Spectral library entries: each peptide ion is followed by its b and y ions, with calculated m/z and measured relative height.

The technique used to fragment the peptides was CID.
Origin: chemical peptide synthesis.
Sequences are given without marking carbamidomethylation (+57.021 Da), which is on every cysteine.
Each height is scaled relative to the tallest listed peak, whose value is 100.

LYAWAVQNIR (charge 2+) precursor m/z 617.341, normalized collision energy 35
175.119: 2 (y1)
277.155: 45 (b2)
288.203: 10 (y2)
315.190: 2 (y5(2+))
348.192: 35 (b3)
350.709: 1 (y6(2+))
402.246: 34 (y3)
443.748: 8 (y7(2+))
479.267: 33 (y8(2+))
530.305: 66 (y4)
534.271: 41 (b4)
560.799: 17 (y9(2+))
605.308: 74 (b5)
629.373: 69 (y5)
700.410: 100 (y6)
704.377: 42 (b6)
832.435: 21 (b7)
886.489: 69 (y7)
946.478: 7 (b8)
957.526: 84 (y8)
1059.562: 14 (b9)
1120.590: 3 (y9)

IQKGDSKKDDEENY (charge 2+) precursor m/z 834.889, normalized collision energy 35
242.150: 7 (b2)
296.124: 7 (y2)
370.245: 8 (b3)
425.167: 3 (y3)
427.266: 6 (b4)
542.293: 44 (b5)
554.209: 5 (y4)
558.288: 9 (b10(2+))
621.760: 6 (y10(2+))
622.810: 13 (b11(2+))
629.325: 8 (b6)
650.270: 3 (y11(2+))
669.236: 12 (y5)
687.331: 55 (b12(2+))
714.318: 84 (y12(2+))
744.352: 100 (b13(2+))
757.420: 33 (b7)
778.347: 16 (y13(2+))
784.263: 6 (y6)
885.515: 29 (b8)
912.358: 41 (y7)
1000.542: 36 (b9)
1040.453: 12 (y8)
1115.569: 63 (b10)
1127.485: 75 (y9)
1242.512: 12 (y10)
1244.612: 28 (b11)
1299.534: 73 (y11)
1373.654: 25 (b12)
1427.629: 42 (y12)

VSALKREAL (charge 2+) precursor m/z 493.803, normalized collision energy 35
187.108: 13 (b2)
203.139: 2 (y2)
244.645: 2 (y4(2+))
258.145: 7 (b3)
308.692: 2 (y5(2+))
328.216: 2 (b6(2+))
332.182: 1 (y3)
365.235: 13 (y6(2+))
371.229: 6 (b4)
392.737: 31 (b7(2+))
400.753: 78 (y7(2+))
428.256: 51 (b8(2+))
444.269: 100 (y8(2+))
488.283: 13 (y4)
616.378: 54 (y5)
655.425: 7 (b6)
729.462: 25 (y6)
784.468: 4 (b7)
800.499: 24 (y7)
855.505: 4 (b8)
887.531: 5 (y8)

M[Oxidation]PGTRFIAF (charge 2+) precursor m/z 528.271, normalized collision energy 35
166.086: 24 (y1)
237.123: 24 (y2)
245.095: 13 (b2)
302.117: 3 (b3)
350.207: 1 (y3)
353.671: 3 (b6(2+))
403.165: 3 (b4)
406.227: 2 (y7(2+))
410.213: 34 (b7(2+))
445.731: 100 (b8(2+))
454.753: 10 (y8(2+))
559.266: 5 (b5)
653.377: 6 (y5)
706.334: 8 (b6)
754.425: 9 (y6)
811.446: 35 (y7)
819.418: 42 (b7)
890.455: 44 (b8)
908.499: 7 (y8)

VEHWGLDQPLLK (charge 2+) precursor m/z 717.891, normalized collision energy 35
229.118: 4 (b2)
260.197: 6 (y2)
357.213: 1 (y6(2+))
361.685: 1 (b6(2+))
366.177: 31 (b3)
373.281: 2 (y3)
419.198: 1 (b7(2+))
442.266: 2 (y8(2+))
470.334: 27 (y4)
483.227: 2 (b8(2+))
535.306: 10 (y9(2+))
552.257: 26 (b4)
588.296: 12 (b10(2+))
598.392: 42 (y5)
603.835: 100 (y10(2+))
609.278: 21 (b5)
644.838: 13 (b11(2+))
668.356: 15 (y11(2+))
722.362: 1 (b6)
826.503: 20 (y7)
837.389: 38 (b7)
883.525: 83 (y8)
965.448: 26 (b8)
1062.500: 5 (b9)
1069.604: 58 (y9)
1175.584: 11 (b10)
1206.663: 12 (y10)
1288.668: 15 (b11)

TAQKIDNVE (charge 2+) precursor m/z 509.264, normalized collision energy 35
148.060: 10 (y1)
173.092: 13 (b2)
215.126: 2 (b4(2+))
247.129: 15 (y2)
271.668: 3 (b5(2+))
301.151: 6 (b3)
329.182: 6 (b6(2+))
359.193: 3 (y6(2+))
361.172: 8 (y3)
386.203: 10 (b7(2+))
423.222: 37 (y7(2+))
429.246: 18 (b4)
435.738: 71 (b8(2+))
458.740: 6 (y8(2+))
476.199: 32 (y4)
542.330: 16 (b5)
589.283: 34 (y5)
657.357: 22 (b6)
717.378: 28 (y6)
771.400: 37 (b7)
845.436: 58 (y7)
870.468: 100 (b8)

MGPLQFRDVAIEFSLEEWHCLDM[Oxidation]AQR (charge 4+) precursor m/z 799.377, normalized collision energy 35
286.122: 2 (b3)
374.215: 1 (y3)
399.206: 2 (b4)
455.199: 1 (y7(2+))
473.234: 4 (b8(2+))
521.250: 10 (y4)
522.768: 6 (b9(2+))
523.729: 7 (y8(2+))
527.265: 4 (b5)
535.238: 2 (y12(3+))
558.287: 32 (b10(2+))
564.249: 3 (y13(3+))
613.271: 7 (y14(3+))
614.829: 10 (b11(2+))
616.769: 12 (y9(2+))
636.277: 3 (y5)
656.286: 2 (y15(3+))
674.333: 2 (b6)
679.350: 35 (b12(2+))
681.290: 13 (y10(2+))
693.980: 10 (y16(3+))
745.811: 32 (y11(2+))
749.361: 3 (y6)
750.682: 4 (y18(3+))
752.884: 56 (b13(2+))
762.705: 3 (b19(3+))
789.024: 3 (y19(3+))
802.353: 1 (y12(2+))
816.049: 2 (b20(3+))
830.434: 2 (b7)
841.058: 6 (y20(3+))
845.869: 61 (y13(2+))
852.943: 3 (b15(2+))
853.743: 2 (b21(3+))
890.081: 23 (y21(3+))
892.086: 2 (b22(3+))
909.392: 7 (y7)
917.464: 7 (b16(2+))
919.403: 100 (y14(2+))
932.767: 19 (y22(3+))
941.098: 3 (b23(3+))
945.461: 3 (b8)
964.777: 3 (b24(3+))
981.985: 9 (b17(2+))
983.925: 86 (y15(2+))
1002.813: 31 (y24(3+))
1007.463: 3 (b25(3+))
1021.820: 64 (y25(3+))
1040.467: 36 (y16(2+))
1044.530: 7 (b9)
1046.451: 4 (y8)
1075.025: 3 (b18(2+))
1075.985: 30 (y17(2+))
1115.567: 18 (b10)
1125.520: 3 (y18(2+))
1183.033: 4 (y19(2+))
1223.570: 3 (b20(2+))
1228.651: 7 (b11)
1337.625: 2 (b22(2+))
1357.693: 2 (b12)

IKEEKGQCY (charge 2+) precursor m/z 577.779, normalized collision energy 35
182.081: 1 (y1)
242.186: 20 (b2)
342.112: 19 (y2)
343.198: 3 (b6(2+))
371.229: 12 (b3)
407.227: 1 (b7(2+))
457.190: 2 (y7(2+))
470.170: 4 (y3)
487.242: 20 (b8(2+))
500.271: 11 (b4)
521.237: 59 (y8(2+))
527.192: 7 (y4)
628.366: 14 (b5)
655.287: 16 (y5)
685.388: 3 (b6)
784.329: 25 (y6)
813.446: 18 (b7)
913.372: 100 (y7)
973.477: 2 (b8)
1041.467: 3 (y8)

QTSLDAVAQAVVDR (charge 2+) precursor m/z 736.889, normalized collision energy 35
230.114: 2 (b2)
290.146: 16 (y2)
389.214: 32 (y3)
430.230: 4 (b4)
488.283: 23 (y4)
545.257: 5 (b5)
559.320: 33 (y5)
616.294: 5 (b6)
622.336: 7 (y12(2+))
672.859: 4 (y13(2+))
687.378: 28 (y6)
715.362: 18 (b7)
758.416: 100 (y7)
786.399: 5 (b8)
857.484: 26 (y8)
914.458: 11 (b9)
928.521: 23 (y9)
985.495: 11 (b10)
1043.548: 21 (y10)
1084.563: 18 (b11)
1156.632: 7 (y11)
1183.632: 9 (b12)
1243.664: 12 (y12)
1298.659: 4 (b13)

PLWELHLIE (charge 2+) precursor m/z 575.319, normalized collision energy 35
211.144: 10 (b2)
261.145: 9 (y2)
374.229: 4 (y3)
388.708: 18 (b6(2+))
397.223: 6 (b3)
445.250: 100 (b7(2+))
470.250: 4 (y7(2+))
501.792: 77 (b8(2+))
511.287: 12 (y4)
526.266: 11 (b4)
624.372: 9 (y5)
639.350: 8 (b5)
753.414: 9 (y6)
776.409: 20 (b6)
889.493: 39 (b7)
939.493: 57 (y7)
1002.577: 20 (b8)
1052.578: 5 (y8)

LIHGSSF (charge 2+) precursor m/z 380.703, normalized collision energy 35
166.086: 99 (y1)
227.175: 4 (b2)
253.118: 24 (y2)
298.164: 4 (b6(2+))
324.161: 1 (y6(2+))
340.150: 6 (y3)
364.234: 17 (b3)
397.172: 2 (y4)
421.256: 5 (b4)
508.288: 22 (b5)
534.231: 12 (y5)
595.320: 100 (b6)
647.315: 5 (y6)

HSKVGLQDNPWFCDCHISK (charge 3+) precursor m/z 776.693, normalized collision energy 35
225.098: 3 (b2)
234.145: 3 (y2)
311.687: 3 (b6(2+))
347.229: 4 (y3)
353.193: 3 (b3)
380.176: 1 (y6(2+))
433.230: 6 (b8(2+))
452.262: 6 (b4)
460.192: 5 (y7(2+))
484.288: 3 (y4)
490.251: 7 (b9(2+))
509.283: 1 (b5)
533.726: 4 (y8(2+))
538.778: 3 (b10(2+))
622.367: 14 (b6)
626.766: 6 (y9(2+))
631.817: 11 (b11(2+))
644.318: 18 (y5)
675.292: 54 (y10(2+))
705.352: 19 (b12(2+))
732.313: 29 (y11(2+))
750.426: 25 (b7)
759.345: 100 (y6)
785.367: 1 (b13(2+))
789.827: 2 (y12(2+))
842.880: 9 (b14(2+))
853.856: 5 (y13(2+))
865.453: 10 (b8)
910.398: 4 (y14(2+))
919.376: 21 (y7)
922.896: 4 (b15(2+))
938.909: 12 (y15(2+))
979.496: 20 (b9)
988.443: 13 (y16(2+))
991.425: 11 (b16(2+))
1052.491: 26 (y17(2+))
1066.444: 33 (y8)
1076.548: 1 (b10)
1091.483: 7 (b18(2+))
1096.007: 7 (y18(2+))
1252.524: 7 (y9)
1262.628: 2 (b11)
1349.577: 12 (y10)
1463.620: 4 (y11)